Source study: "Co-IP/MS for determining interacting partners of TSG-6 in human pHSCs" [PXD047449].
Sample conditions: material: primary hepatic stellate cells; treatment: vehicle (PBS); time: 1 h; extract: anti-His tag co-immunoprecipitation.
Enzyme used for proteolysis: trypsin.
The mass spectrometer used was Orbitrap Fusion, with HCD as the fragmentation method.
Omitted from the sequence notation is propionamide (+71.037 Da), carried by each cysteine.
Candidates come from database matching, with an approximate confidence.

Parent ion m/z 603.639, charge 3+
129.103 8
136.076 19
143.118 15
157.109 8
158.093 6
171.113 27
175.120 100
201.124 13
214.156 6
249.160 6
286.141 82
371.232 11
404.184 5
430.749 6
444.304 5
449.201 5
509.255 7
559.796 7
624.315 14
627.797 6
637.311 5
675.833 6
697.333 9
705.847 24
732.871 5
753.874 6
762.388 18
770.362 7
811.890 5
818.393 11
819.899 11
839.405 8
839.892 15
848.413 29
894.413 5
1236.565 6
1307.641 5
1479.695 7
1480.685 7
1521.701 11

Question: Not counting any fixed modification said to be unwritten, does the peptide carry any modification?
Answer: No, none.

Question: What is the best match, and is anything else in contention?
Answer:
1. LGDLYEEEMRELRR | 0.99

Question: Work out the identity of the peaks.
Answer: 136.076 = Y immonium | 143.118 = a2 | 157.109 = y1-H2O | 158.093 = y1-NH3 | 171.113 = b2 | 175.120 = y1 | 286.141 = b3 | 430.749 = y6(2+) | 444.304 = y3 | 559.796 = y8(2+) | 624.315 = y9(2+) | 697.333 = y10-NH3(2+) | 705.847 = y10(2+) | 753.874 = y11-NH3(2+) | 762.388 = y11(2+) | 819.899 = y12(2+) | 839.405 = y13-H2O(2+) | 839.892 = y13-NH3(2+) | 848.413 = y13(2+) | 1236.565 = b10

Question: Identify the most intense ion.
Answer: Assignment for m/z 175.120: y1, i.e. the last residue (R), charge 1+.